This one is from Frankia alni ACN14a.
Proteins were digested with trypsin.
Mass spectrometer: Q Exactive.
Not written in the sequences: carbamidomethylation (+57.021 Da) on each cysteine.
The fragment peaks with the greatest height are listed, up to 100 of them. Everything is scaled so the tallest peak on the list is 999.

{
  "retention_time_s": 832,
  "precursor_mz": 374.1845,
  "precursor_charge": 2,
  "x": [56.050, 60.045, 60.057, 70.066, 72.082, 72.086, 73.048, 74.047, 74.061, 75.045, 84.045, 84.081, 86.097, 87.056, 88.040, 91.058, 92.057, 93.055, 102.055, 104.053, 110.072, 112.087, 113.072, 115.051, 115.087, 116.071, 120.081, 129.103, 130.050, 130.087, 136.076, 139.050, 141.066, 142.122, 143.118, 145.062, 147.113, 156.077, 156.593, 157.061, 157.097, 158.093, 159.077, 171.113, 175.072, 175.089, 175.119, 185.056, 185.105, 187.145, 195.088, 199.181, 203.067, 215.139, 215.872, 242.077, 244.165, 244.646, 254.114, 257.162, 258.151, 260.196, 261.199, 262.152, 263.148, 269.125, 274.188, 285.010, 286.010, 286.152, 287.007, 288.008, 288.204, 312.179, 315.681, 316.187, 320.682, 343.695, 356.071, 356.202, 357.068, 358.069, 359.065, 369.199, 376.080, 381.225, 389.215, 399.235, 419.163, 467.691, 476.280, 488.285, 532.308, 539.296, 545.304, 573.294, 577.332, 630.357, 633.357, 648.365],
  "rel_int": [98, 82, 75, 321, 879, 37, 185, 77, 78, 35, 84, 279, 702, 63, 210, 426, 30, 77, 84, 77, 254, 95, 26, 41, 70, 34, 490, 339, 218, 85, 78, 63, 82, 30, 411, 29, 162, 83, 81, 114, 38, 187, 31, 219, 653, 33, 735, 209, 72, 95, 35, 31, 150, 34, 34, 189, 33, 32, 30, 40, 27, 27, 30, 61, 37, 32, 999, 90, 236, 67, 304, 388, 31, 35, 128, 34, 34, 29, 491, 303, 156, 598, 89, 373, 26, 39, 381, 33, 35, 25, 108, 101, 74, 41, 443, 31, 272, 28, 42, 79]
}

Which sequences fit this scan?
DSGVDVR
Estimated confidence: firm, 99%

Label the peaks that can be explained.
60.045 [immonium S], 72.082 [immonium V], 88.040 [a1], 112.087 [immonium R-NH3], 158.093 [y1-NH3], 175.072 [a2], 175.119 [y1], 185.056 [b2-H2O], 203.067 [b2], 242.077 [b3-H2O], 244.646 [y4++], 257.162 [y2-NH3], 274.188 [y2], 389.215 [y3], 488.285 [y4], 545.304 [y5]

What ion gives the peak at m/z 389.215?
m/z 389.215 is assigned as y3, that is, the last 3 residues (DVR), charge 1+.

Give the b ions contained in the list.
b2.